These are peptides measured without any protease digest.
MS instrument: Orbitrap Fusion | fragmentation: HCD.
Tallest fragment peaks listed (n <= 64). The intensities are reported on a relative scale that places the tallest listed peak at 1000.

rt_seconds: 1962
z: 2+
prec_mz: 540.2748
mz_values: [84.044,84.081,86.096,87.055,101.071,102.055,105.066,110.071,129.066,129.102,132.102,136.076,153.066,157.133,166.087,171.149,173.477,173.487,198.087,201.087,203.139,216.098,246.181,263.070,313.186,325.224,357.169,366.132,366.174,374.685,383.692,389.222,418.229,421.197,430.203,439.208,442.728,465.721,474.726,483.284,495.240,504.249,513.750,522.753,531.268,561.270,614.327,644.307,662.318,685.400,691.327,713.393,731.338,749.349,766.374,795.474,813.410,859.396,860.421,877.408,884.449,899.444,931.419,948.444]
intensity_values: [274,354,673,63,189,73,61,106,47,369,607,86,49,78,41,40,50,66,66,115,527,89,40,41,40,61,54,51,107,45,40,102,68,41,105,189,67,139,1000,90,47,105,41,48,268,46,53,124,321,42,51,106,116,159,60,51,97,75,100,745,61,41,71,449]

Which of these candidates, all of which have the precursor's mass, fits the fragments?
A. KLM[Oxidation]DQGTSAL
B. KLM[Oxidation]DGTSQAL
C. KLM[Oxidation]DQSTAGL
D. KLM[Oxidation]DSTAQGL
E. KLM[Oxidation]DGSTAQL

KLM[Oxidation]DGTSQAL, listed as B. Count the b and y ions that match: 9 for A, 13 for B, 6 for C, 6 for D and 8 for E.

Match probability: 99%
Fragment annotation: {"474.726": "b9 2+", "877.408": "b8", "86.096": "immonium L/I", "132.102": "y1", "203.139": "y2", "948.444": "b9", "84.081": "immonium K-NH3", "662.318": "b6", "84.044": "immonium Q-NH3", "531.268": "p-H2O 2+", "101.071": "immonium Q", "439.208": "b8 2+", "749.349": "b7", "465.721": "b9-H2O 2+", "644.307": "b6-H2O", "731.338": "b7-H2O", "366.174": "b7-H2O 2+", "430.203": "b8-H2O 2+", "504.249": "b4", "389.222": "b3", "813.410": "b8-CH4SO", "216.098": "SQ internal", "859.396": "b8-H2O", "931.419": "b9-NH3", "418.229": "y4", "198.087": "SQ-H2O internal", "884.449": "b9-CH4SO", "325.224": "b3-CH4SO", "691.327": "y7", "561.270": "b5", "263.070": "M[Oxidation]D internal", "313.186": "y3-H2O"}